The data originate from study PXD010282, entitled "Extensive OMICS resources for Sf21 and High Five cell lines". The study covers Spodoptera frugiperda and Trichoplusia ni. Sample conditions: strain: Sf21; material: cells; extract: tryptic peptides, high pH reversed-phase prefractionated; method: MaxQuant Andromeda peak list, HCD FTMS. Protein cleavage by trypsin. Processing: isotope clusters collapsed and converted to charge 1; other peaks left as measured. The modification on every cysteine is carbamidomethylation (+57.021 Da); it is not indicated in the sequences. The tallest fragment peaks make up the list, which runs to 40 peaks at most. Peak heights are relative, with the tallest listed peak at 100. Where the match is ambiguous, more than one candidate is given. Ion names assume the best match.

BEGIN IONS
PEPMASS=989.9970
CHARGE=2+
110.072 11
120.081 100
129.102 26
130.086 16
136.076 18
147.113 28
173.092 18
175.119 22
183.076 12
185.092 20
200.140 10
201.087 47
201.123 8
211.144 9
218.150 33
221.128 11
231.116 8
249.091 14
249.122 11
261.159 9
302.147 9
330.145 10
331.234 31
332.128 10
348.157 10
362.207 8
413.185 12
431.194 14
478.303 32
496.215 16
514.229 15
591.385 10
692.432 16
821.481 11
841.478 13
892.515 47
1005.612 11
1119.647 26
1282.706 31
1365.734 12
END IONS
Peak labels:
120.081 imm. F
129.102 y1-H2O
130.086 y1-NH3
136.076 imm. Y
147.113 y1
173.092 a2
183.076 b2-H2O
200.140 y2-H2O
201.087 b2
201.123 y2-NH3
218.150 y2
221.128 int. FT-CO
249.091 int. TM(ox)
249.122 int. FT
261.159 int. LF
330.145 b3-H2O
331.234 y3
348.157 b3
362.207 int. TLF
431.194 b4-H2O
478.303 y4
591.385 y5
692.432 y6
821.481 y7
892.515 y8
1119.647 y10
1282.706 y11
1365.734 y12-CH4SO
Best candidate: EAFTTM(ox)YNIAETLFLAK (confidence 99%)
Modifications: oxidation on M6 | Formula: C91H139N19O28S | Precursor mass error: +1.9 ppm | Share of listed intensity explained: 80% | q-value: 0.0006 | Neutral mass: 1977.979 Da | Residues whose order the peaks leave open: E1-A2, T4-M6, N8-I9